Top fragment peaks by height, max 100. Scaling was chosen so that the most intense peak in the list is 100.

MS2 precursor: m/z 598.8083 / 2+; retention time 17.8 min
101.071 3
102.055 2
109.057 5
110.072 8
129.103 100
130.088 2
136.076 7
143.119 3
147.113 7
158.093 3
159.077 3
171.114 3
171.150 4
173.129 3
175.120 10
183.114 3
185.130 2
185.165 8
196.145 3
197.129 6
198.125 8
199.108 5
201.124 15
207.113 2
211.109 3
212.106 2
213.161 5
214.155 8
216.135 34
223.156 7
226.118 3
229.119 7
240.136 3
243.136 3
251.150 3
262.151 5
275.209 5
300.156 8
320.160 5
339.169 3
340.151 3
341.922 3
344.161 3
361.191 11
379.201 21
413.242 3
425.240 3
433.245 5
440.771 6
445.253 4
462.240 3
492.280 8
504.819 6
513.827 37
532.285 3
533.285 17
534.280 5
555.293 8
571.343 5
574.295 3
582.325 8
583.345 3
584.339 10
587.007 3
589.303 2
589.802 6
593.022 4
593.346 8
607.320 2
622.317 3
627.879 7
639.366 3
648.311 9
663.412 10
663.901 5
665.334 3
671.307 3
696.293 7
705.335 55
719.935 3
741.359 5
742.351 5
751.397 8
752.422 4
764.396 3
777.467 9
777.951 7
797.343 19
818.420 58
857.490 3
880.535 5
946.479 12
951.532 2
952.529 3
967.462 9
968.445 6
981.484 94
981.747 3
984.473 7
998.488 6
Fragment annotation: 175.120: y1 | 533.285: y4 | 648.311: y5 | 705.335: y6 | 818.420: y7 | 981.484: y8 | 555.293: y9++ | 216.135: b2 | 379.201: b3 | 492.280: b4 | 158.093: y1-NH3 | 198.125: b2-H2O | 199.108: b2-NH3 | 361.191: b3-H2O | 589.802: prec-H2O++ | 143.119: internal LG-CO | 171.114: internal LG | 136.076: imm. Y
Sequence: SKYLGDAWTR, 0.99
Chemical formula: C54H81N15O16
Error: +2.9 ppm
Matched intensity: 40%
Backbone bonds with an ion: 7 of 9
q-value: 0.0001
Taxon: Acididesulfobacillus acetoxydans
Stretches of unproven order: A7-T9

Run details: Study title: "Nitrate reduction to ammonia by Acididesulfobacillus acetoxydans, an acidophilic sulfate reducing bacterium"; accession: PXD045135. The biological source of the sample is Acididesulfobacillus acetoxydans. Sample details: strain: DSM 29876; material: cells; medium: anoxic basal medium with glycerol and yeast extract; time: mid-exponential phase; treatment: sulfate as electron acceptor (20 mM sulfate). Digestion enzyme: trypsin. Instrument: Orbitrap Exploris 480 (fragmentation by HCD).